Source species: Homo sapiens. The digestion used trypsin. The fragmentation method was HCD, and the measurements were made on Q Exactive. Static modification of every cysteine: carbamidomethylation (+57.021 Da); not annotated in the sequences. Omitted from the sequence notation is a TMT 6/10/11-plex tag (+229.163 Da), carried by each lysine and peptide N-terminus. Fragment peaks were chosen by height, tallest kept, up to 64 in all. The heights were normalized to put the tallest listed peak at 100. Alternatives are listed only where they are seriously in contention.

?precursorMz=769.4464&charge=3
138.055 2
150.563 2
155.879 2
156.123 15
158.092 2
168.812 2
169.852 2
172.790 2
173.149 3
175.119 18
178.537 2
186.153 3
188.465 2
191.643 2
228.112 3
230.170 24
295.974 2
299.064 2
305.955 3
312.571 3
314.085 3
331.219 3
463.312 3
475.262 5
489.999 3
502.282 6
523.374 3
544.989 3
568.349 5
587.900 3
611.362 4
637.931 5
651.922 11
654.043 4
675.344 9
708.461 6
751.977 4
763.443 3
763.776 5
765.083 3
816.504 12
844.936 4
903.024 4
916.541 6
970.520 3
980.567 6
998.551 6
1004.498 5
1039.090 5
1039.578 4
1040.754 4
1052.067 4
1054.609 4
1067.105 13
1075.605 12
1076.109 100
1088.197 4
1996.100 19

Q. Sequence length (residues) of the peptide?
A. The peptide is 14 residues long.

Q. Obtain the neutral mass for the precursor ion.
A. It comes to 2305.317 Da, via (m/z − 1.00728) × 3.

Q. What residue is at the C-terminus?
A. The residue is arginine (R).

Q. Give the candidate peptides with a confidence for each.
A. TKKQELSEAEQATR - 99%

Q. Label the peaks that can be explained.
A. 158.092 is y1-NH3 | 175.119 is y1 | 230.170 is tag ion | 331.219 is b1 | 475.262 is y4 | 523.374 is b3^2+ | 651.922 is b5^2+ | 675.344 is y6 | 708.461 is b6^2+ | 751.977 is b7^2+ | 763.443 is parent-H2O^3+ | 763.776 is parent-NH3^3+ | 816.504 is b8^2+ | 916.541 is b10^2+ | 980.567 is b11^2+ | 1004.498 is y9

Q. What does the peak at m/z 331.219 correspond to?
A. That peak, m/z 331.219, is b1: the first residue (T), charge 1+.